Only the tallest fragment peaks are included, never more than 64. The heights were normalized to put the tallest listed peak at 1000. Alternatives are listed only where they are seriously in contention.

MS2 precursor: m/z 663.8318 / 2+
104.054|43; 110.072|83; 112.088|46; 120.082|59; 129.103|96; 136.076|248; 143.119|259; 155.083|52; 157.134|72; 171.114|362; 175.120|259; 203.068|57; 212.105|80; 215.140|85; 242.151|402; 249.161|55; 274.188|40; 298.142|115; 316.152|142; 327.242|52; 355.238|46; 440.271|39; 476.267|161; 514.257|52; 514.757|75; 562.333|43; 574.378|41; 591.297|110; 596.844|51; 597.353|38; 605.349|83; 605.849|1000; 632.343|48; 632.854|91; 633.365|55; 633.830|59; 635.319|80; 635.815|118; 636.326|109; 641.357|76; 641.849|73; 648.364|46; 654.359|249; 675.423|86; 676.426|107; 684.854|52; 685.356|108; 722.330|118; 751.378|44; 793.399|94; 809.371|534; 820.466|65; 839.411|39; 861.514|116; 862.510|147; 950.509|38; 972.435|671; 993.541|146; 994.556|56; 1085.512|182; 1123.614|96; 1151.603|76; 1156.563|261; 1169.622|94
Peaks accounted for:
y1	175.120
y2	274.188
y4	476.267
y5	591.297
y6	722.330
y7	809.371
y8	972.435
y9	1085.512
y10	1156.563
b2	171.114
b3	242.151
b4	355.238
a2	143.119
a4	327.242
immonium M	104.054
immonium R-NH3	112.088
immonium Y	136.076
Proposed sequence: AVALYSMDAMVR, probability 0.90
PTMs: none
Molecular formula: C57H95N15O17S2
Precursor error: +1.4 ppm
Share of listed intensity explained: 45%
Protein: Glycosyl transferase (C3Y92_18795, A0A4P6HPF3)
Position in protein: 337-348
Order not fixed by the main ion series: A1-V2, A9-M10

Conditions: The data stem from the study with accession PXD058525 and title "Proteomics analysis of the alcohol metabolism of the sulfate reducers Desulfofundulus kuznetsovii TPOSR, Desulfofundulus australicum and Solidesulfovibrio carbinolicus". The sample: material: cells; genotype: wild type; treatment: electron donor: ethanol; dose: 20 mM; medium: sulfate basal medium with cobalt and vitamin B12; time: mid-exponential phase. The protein sample was treated with trypsin for digestion. MS/MS on Orbitrap Exploris 480, fragmentation by HCD.